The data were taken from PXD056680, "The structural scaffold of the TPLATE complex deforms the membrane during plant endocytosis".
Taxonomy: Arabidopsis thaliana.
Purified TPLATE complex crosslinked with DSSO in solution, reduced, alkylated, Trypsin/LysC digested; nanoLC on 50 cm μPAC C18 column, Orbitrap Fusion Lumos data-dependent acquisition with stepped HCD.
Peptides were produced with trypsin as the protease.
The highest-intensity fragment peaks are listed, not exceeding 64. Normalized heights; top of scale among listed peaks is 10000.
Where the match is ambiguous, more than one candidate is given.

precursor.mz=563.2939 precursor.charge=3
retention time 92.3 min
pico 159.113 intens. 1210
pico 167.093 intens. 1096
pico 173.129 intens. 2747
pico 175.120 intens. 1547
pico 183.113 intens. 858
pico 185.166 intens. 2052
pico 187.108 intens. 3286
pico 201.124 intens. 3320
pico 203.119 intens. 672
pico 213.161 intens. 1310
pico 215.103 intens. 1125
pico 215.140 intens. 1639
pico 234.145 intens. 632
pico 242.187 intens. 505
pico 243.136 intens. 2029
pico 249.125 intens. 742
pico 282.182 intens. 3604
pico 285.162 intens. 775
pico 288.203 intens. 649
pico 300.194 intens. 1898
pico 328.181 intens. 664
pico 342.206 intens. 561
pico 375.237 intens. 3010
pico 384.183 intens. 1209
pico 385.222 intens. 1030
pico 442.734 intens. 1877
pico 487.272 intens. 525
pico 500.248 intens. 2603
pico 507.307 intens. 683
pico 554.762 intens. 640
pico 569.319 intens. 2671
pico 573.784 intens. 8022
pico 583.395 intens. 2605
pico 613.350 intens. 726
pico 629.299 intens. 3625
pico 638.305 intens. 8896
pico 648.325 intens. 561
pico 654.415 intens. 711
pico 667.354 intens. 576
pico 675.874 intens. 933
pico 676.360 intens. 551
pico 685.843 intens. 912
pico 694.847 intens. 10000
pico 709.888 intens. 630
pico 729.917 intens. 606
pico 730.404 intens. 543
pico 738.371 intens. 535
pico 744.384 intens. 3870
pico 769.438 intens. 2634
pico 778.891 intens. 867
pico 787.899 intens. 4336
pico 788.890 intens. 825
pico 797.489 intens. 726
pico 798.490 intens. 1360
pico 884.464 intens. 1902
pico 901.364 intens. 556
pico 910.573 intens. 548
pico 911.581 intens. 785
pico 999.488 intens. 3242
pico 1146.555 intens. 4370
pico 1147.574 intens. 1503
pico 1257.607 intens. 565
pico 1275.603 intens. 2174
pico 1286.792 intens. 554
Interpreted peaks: 175.120 (y1 +R), 288.203 (y2 +L), 375.237 (y3 +S), 569.319 (y4 +H[Carbamidomethyl]), 285.162 (y4^2+), 769.438 (y6 +SI), 385.222 (y6^2+), 884.464 (y7 +D), 442.734 (y7^2+), 999.488 (y8 +D), 500.248 (y8^2+), 1146.555 (y9 +F), 573.784 (y9^2+), 1275.603 (y10 +E), 638.305 (y10^2+), 694.847 (y11^2+ +L), 744.384 (y12^2+ +V), 787.899 (y13^2+ +S), 201.124 (b2 +IS), 300.194 (b3 +V), 629.299 (y10-H2O^2+), 685.843 (y11-H2O^2+), 778.891 (y13-H2O^2+), 183.113 (b2-H2O), 282.182 (b3-H2O), 648.325 (b11-H2O^2+), 173.129 (a2), 159.113 (int(SV-CO)), 185.166 (int(VL-CO)), 187.108 (int(SV)), 213.161 (int(VL)), 215.140 (int(LE-CO)), 243.136 (int(LE)), 342.206 (int(VLE))
Proposed sequence: ISVLEFDDSIH[Carbamidomethyl]SLR
Estimated confidence: 0.90
PTMs: carbamidomethylation on H11
Error: +1.3 ppm
Bonds covered: 12 of 13
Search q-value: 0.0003
Neutral mass: 1686.860 Da
Order not shown by the fragments: S9-I10